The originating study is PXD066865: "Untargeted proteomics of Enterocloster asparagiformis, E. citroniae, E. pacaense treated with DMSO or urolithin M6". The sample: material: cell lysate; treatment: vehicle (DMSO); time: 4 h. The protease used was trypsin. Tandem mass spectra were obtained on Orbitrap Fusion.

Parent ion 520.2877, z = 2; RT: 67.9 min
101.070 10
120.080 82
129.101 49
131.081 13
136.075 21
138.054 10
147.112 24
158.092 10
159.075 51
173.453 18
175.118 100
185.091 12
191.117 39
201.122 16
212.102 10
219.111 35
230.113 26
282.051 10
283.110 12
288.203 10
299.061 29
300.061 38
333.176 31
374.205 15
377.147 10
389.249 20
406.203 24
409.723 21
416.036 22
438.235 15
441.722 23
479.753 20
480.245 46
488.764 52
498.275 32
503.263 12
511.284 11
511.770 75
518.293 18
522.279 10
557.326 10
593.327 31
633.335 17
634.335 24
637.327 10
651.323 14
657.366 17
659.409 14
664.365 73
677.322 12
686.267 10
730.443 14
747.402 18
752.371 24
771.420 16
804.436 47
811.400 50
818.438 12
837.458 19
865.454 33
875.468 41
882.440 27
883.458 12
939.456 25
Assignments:
y1 +R 175.118
y2 +L 288.203
y3 +T 389.249
y4 +E 518.293
b2 +FA 219.111
b4 +FR 522.279
b5 +E 651.323
b6 +T 752.371
b7 +L 865.454
y1-NH3 158.092
y5-NH3 657.366
y6-NH3 804.436
y7-NH3 875.468
y7-NH3++ 438.235
a2 191.117
a7 837.458
parent-H2O++ 511.284
parent-NH3++ 511.770
Imm-F 120.080
Peptide call: FAFRETLR 0.50; alternatively FAFRETIR 0.50
Neutral mass: 1038.561 Da